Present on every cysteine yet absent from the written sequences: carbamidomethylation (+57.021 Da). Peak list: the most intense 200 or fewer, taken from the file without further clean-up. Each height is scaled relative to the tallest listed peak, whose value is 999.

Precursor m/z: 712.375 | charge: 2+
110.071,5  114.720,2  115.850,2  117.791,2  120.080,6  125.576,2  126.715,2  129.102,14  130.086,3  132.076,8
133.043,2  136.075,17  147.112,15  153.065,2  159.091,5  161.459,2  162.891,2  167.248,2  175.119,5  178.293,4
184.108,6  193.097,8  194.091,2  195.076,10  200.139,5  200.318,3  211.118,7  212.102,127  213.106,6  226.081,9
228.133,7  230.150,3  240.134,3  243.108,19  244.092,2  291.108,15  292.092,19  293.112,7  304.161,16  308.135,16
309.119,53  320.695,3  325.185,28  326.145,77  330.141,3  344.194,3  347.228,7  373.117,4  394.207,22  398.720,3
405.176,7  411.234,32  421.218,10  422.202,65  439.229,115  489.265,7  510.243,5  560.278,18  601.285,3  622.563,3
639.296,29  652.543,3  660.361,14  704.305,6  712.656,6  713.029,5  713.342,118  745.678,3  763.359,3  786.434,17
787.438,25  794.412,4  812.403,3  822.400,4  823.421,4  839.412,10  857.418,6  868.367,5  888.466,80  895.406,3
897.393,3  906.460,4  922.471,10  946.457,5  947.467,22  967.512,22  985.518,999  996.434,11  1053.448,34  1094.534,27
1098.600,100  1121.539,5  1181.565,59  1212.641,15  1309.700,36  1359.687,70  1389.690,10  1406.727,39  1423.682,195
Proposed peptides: no reliable match
Measured neutral mass: 1422.735 Da

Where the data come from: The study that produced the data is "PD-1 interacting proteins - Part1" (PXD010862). This sample is of Mus musculus origin. The study identifies proteins interacting with the coinhibitory receptor PD-1 in primary mouse CD4+ effector T cells by affinity purification of endogenously Twin-Strep-tagged PD-1 followed by mass spectrometry. Cells from PD-1-OST knock-in mice and from wild-type control mice were left unstimulated or treated with pervanadate for 2, 5 or 15 min, in three independent biological replicates. Recorded for this sample: material: CD4+ effector T cells; extract: Strep-Tactin affinity purification of PD-1 complexes. The peptides result from digestion with trypsin. Recorded on Orbitrap Fusion Lumos. The peak lists were processed by MaxQuant, which moves fragments of known charge to their 1+ m/z.